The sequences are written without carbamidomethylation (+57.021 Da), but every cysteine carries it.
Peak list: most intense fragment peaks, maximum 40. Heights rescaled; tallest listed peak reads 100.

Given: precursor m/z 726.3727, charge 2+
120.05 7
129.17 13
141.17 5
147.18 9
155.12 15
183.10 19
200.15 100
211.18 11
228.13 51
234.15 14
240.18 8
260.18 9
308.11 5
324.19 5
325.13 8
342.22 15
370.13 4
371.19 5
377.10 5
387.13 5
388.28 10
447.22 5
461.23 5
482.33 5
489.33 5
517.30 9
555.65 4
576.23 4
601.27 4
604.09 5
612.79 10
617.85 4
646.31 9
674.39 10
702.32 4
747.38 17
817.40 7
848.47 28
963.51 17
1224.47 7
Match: NLNFDTTEEKLK
Confidence: 0.99
Modifications: none
Theoretical neutral mass: 1450.7304 Da
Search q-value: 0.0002
Precursor neutral mass: 1450.731 Da
Order not fixed by the main ion series: N1-L2
Peak assignments:
- y1, 147.18
- y2, 260.18
- y3, 388.28
- y4, 517.30
- y5, 646.31
- y6, 747.38
- y7, 848.47
- y8, 963.51
- y8 2+, 482.33
- y9 2+, 555.65
- y10, 1224.47
- y10 2+, 612.79
- b2, 228.13
- b3, 342.22
- b4, 489.33
- y1-H2O, 129.17
- y3-NH3, 371.19
- b2-NH3, 211.18
- b3-H2O, 324.19
- b3-NH3, 325.13
- a2, 200.15
- a4, 461.23
- a5, 576.23
- Imm-F, 120.05

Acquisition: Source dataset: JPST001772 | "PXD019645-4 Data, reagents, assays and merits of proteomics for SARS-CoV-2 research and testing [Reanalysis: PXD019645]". Enzymatic digestion was performed using trypsin. The peptides were measured on Orbitrap Fusion Lumos. Low-resolution MS/MS; allow 0.5 m/z on fragment masses.